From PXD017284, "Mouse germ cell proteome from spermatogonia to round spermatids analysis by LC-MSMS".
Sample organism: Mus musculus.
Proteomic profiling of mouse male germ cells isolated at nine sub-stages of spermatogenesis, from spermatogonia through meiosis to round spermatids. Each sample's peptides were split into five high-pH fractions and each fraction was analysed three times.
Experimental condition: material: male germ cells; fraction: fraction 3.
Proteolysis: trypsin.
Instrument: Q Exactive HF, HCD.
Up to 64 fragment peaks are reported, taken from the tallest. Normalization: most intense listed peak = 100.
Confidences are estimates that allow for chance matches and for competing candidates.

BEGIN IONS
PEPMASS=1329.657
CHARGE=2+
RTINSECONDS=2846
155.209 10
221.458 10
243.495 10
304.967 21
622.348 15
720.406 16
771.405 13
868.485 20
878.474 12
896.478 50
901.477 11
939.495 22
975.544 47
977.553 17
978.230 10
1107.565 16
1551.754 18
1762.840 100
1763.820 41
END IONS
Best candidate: SLGSLTSLHPNPGEGSGQPAPAAGTQAR
Confidence in the match: 60%
Neutral mass: 2657.299 Da
Matched peaks: 771.41 [y8]; 868.49 [a9]; 878.47 [b9-H2O]; 896.48 [b9]; 939.50 [y10]; 1107.57 [b11]; 1551.75 [y17]; 1762.84 [y19]